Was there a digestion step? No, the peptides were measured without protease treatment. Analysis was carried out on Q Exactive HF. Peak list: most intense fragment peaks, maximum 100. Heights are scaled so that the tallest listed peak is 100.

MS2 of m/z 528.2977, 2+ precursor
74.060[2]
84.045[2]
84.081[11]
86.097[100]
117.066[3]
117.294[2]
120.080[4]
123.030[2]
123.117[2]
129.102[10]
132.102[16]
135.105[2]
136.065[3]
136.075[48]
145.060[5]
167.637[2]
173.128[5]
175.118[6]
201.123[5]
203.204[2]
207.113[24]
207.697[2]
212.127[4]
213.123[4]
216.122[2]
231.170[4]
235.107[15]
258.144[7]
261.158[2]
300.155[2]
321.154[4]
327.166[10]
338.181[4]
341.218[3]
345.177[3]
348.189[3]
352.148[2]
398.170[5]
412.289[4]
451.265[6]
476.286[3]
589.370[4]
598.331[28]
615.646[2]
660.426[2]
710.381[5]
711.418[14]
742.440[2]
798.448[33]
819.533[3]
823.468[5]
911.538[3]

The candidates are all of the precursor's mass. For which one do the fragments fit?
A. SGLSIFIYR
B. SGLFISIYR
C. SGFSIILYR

Choose A, SGLSIFIYR. For the b and y ions, the match counts are 10 for A, 7 for B and 5 for C.

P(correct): 0.99
Annotated peaks: 86.097 (imm. L/I), 117.066 (a2), 120.080 (imm. F), 136.075 (imm. Y), 145.060 (b2), 173.128 (int LS-CO), 175.118 (y1), 201.123 (int LS), 258.144 (b3), 261.158 (int IF), 321.154 (y2-NH3), 327.166 (b4-H2O), 338.181 (y2), 345.177 (b4), 348.189 (int SIF), 451.265 (y3), 598.331 (y4), 711.418 (y5), 798.448 (y6), 911.538 (y7)